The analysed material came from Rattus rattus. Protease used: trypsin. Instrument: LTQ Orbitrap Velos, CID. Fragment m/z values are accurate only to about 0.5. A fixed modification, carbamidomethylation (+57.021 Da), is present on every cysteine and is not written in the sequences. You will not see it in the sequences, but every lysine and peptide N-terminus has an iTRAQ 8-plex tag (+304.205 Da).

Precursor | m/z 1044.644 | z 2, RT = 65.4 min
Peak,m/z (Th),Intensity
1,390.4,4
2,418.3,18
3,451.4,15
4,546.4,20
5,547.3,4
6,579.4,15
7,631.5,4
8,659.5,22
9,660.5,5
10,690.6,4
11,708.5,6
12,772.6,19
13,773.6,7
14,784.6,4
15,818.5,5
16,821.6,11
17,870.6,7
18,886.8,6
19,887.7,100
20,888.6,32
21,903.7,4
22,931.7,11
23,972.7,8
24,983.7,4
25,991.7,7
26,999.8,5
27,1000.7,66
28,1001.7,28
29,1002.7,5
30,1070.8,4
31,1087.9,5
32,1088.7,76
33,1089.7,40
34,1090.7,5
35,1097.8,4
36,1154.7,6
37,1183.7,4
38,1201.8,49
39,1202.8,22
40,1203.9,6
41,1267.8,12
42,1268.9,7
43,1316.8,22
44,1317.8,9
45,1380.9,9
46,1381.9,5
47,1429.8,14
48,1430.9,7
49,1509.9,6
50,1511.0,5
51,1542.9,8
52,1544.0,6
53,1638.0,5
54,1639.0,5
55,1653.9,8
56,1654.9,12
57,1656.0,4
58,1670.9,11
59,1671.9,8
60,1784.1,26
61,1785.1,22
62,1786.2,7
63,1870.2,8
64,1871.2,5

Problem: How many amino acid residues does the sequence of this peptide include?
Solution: Its length is 14 residues.

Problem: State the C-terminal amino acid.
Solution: Lysine [K].

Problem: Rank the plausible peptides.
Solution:
#1 IQLLDLPGIIEGAK [99%]

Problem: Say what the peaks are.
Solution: 390.4 -> a1; 418.3 -> b1; 451.4 -> y1; 546.4 -> b2; 547.3 -> b2 iso1; 579.4 -> y3; 631.5 -> a3; 659.5 -> b3; 660.5 -> b3 iso1; 708.5 -> y4; 772.6 -> b4; 773.6 -> b4 iso1; 821.6 -> y5; 870.6 -> b5-NH3; 887.7 -> b5; 888.6 -> b5 iso1; 972.7 -> a6; 983.7 -> b6-NH3; 991.7 -> y7; 1000.7 -> b6; 1001.7 -> b6 iso1; 1070.8 -> y8-H2O; 1088.7 -> y8; 1089.7 -> y8 iso1; 1097.8 -> b7; 1154.7 -> b8; 1183.7 -> y9-H2O; 1201.8 -> y9; 1202.8 -> y9 iso1; 1267.8 -> b9; 1268.9 -> b9 iso1; 1316.8 -> y10; 1317.8 -> y10 iso1; 1380.9 -> b10; 1381.9 -> b10 iso1; 1429.8 -> y11; 1430.9 -> y11 iso1; 1509.9 -> b11; 1511.0 -> b11 iso1; 1542.9 -> y12; 1544.0 -> y12 iso1; 1638.0 -> b13; 1639.0 -> b13 iso1; 1670.9 -> y13; 1671.9 -> y13 iso1

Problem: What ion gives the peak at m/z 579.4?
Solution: m/z 579.4 is due to y3, that is, the last 3 residues (GAK), charge 1+.

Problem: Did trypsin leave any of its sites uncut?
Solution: No.